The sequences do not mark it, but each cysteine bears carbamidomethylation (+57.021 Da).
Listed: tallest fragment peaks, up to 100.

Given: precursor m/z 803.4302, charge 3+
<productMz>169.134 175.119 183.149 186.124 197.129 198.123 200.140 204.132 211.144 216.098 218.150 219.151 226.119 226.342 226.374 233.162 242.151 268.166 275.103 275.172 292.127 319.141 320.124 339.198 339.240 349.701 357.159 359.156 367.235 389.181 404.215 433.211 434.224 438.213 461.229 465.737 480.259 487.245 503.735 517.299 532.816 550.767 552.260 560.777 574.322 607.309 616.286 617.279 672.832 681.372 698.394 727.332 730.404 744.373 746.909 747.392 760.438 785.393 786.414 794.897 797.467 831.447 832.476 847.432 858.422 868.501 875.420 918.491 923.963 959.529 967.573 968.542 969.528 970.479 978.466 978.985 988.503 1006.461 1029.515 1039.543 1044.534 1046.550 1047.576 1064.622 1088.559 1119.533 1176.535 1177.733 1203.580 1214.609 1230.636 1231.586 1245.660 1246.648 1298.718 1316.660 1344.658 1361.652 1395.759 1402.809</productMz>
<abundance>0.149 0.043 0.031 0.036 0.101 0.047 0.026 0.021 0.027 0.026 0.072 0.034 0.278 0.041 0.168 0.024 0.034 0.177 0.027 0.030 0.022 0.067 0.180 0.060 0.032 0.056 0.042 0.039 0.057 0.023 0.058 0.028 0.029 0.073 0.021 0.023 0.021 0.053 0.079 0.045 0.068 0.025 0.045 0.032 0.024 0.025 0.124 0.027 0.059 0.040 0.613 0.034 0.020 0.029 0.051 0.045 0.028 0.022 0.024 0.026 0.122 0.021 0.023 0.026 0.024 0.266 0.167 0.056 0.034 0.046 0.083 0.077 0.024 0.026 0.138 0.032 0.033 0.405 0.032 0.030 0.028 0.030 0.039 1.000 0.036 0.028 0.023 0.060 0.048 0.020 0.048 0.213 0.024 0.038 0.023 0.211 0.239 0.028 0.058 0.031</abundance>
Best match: MAQRPYQMPQLPVAVPQQGLR
Match confidence: 0.99
PTMs: none
Molecular formula: C106H174N32O28S2
Theoretical neutral mass: 2407.2617 Da
Mass error: +2.9 ppm
Share of listed intensity explained: 65%
Backbone bonds with an ion: 11 of 20
From protein: Protein TANC2 (TANC2, Q9HCD6)
Protein positions: 1584-1604
Measured neutral mass: 2407.269 Da
Stretches of unproven order: M1-R4, P5-Q7, P16-L20
Interpreted peaks:
ion	m/z
int(PV-28)	169.134
y1	175.119
int(LP-28)	183.149
int(PV)	197.129
int(PQ-28)	198.123
int(LP)	211.144
int(PQ)	226.119
int(QL)	242.151
int(PVA)	268.166
int(YQ)	292.127
y6^2	349.701
int(QMP)	357.159
int(PVAV)	367.235
int(PYQ)	389.181
b7^2	438.213
b4	487.245
b8^2	503.735
y10^2	532.816
b9^2	552.260
b10^2	616.286
int(PYQMP)	617.279
b11^2	672.832
y6-17	681.372
y6	698.394
y7	797.467
b15-17^2	847.432
y8	868.501
b7	875.420
y9	967.573
a8	978.466
b8	1006.461
y10	1064.622
a11	1316.660
b11	1344.658
y13	1402.809

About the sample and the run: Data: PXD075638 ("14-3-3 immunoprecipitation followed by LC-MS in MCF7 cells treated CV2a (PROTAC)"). This sample is of Homo sapiens origin. Conditions of this sample: strain: MCF7; material: cells; extract: pan-14-3-3 immunoprecipitation. Proteolytic enzyme: trypsin. The instrument in this experiment was Orbitrap Exploris 480; ions were fragmented by HCD.